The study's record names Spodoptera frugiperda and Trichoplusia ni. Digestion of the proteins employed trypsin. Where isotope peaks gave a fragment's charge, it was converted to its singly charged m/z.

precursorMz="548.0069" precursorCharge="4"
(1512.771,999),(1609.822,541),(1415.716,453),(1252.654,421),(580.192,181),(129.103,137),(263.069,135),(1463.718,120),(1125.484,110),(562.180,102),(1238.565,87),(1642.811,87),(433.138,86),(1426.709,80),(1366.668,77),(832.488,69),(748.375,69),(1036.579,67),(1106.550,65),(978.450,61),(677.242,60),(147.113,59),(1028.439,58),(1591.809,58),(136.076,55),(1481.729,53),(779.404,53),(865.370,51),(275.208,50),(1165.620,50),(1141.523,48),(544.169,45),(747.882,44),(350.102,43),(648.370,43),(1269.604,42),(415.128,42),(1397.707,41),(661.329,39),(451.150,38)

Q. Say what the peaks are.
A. y1 +K 147.113; y2 +K 275.208; y8 1036.579; y9 +E 1165.620; y10 +S 1252.654; y11 +Y 1415.716; y12 +P 1512.771; y13 +P 1609.822; b2 +M(ox)D 263.069; b3 +S 350.102; b4 +T 451.150; b5 +E 580.192; b6 +P 677.242; y1-H2O 129.103; y11-H2O 1397.707; y12-H2O^2 747.882; y12-NH3^2 748.375; y13-H2O 1591.809; b4-H2O 433.138; b5-H2O 562.180; immonium Y 136.076

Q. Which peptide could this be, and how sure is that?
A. M(ox)DSTEPPYSESRFEEIKK
Reliability: 0.99

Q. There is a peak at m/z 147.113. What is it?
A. m/z 147.113 is labelled y1, which refers to the last residue (K), charge 1+.

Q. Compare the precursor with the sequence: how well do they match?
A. Calculation gives m/z 548.0071, hence an error of -0.4 ppm.